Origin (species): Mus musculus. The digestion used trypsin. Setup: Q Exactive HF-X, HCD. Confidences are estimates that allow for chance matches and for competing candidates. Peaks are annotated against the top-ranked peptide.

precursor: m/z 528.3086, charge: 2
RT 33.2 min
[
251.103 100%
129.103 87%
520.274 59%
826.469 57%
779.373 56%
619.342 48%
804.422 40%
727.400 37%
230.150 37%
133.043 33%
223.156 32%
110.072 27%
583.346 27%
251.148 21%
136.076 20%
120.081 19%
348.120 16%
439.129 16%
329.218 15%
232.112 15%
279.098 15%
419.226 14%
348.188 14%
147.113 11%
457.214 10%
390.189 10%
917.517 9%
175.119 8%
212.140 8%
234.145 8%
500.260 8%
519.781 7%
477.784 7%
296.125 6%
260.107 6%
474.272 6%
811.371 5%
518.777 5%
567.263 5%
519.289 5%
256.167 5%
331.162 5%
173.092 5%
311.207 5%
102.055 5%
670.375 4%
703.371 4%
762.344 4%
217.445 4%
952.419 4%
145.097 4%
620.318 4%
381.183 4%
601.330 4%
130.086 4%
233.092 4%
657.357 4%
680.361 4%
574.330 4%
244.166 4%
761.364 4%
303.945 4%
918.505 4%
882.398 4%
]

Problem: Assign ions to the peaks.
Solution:
147.11  y1
583.35  y5
670.38  y6
727.40  y7
826.47  y8
477.78  y9^2
230.15  b2
329.22  b3
129.10  y1-H2O
130.09  y1-NH3
212.14  b2-H2O
311.21  b3-H2O
102.06  E immonium

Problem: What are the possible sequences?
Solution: TKVGSPPLEK (almost certain)
Further peaks fit a co-eluting peptide: DYC(+57.02)VTANSK (2+, m/z 529.23): y2 234.15, b2 279.10, y3 348.19, y4 419.23, b3 439.13, y5 520.27, y6 619.34, y7 779.37